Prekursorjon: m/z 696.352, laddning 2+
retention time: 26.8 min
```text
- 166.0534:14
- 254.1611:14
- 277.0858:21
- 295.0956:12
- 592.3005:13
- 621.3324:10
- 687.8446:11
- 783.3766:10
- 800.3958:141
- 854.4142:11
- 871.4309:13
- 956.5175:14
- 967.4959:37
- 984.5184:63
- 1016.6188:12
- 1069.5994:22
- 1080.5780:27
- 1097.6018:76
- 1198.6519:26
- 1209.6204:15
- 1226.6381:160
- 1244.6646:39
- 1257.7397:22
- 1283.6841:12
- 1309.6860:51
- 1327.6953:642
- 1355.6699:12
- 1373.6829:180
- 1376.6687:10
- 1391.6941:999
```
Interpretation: RPRSSTDALIEM[Oxidation] (high)
Intensity explained: 62%
Precursor neutral mass: 1390.689 Da
Residues whose order the peaks leave open: R1-P2, R3-D7
Peak labels: 166.05 (y1) | 254.16 (b2) | 277.09 (y2-H2O) | 295.10 (y2) | 592.30 (y5) | 687.84 (parent-NH3++) | 783.38 (b7-NH3) | 800.40 (b7) | 854.41 (b8-NH3) | 871.43 (b8) | 956.52 (a9) | 967.50 (b9-NH3) | 984.52 (b9) | 1080.58 (b10-NH3) | 1097.60 (b10) | 1198.65 (a11) | 1209.62 (b11-NH3) | 1226.64 (b11) | 1391.69 (parent)

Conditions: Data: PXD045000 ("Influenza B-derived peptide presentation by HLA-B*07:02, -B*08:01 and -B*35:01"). The sample under study is from Homo sapiens. Experimental condition: strain: C1R.B*07:02; material: B-lymphoblastoid cells; genotype: transfected with HLA-B*07:02; treatment: uninfected; extract: HLA class I peptides immunopurified with W6/32 antibody; fraction: pool 8. Enzyme: none (no digestion step). Analysis was carried out on Q Exactive.